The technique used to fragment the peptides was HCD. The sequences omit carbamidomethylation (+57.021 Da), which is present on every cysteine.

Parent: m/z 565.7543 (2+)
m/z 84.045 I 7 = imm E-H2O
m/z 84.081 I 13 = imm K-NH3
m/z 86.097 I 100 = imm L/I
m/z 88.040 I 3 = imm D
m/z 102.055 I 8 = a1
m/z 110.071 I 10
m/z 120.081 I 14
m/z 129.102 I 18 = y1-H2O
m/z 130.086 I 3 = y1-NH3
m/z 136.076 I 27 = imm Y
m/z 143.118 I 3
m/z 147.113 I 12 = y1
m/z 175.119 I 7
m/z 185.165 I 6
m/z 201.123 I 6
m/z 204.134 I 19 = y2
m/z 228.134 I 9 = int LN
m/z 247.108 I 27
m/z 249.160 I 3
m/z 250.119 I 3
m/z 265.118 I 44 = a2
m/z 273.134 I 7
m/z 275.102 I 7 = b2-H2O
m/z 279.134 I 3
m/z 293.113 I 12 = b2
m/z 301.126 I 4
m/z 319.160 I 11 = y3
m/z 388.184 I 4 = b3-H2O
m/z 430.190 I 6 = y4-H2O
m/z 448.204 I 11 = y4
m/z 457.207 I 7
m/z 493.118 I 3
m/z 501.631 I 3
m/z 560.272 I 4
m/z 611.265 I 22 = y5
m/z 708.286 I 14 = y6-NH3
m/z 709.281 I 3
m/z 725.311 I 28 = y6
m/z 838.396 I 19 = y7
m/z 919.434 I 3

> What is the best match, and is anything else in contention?
EYLNYEDGK (confidence 0.99)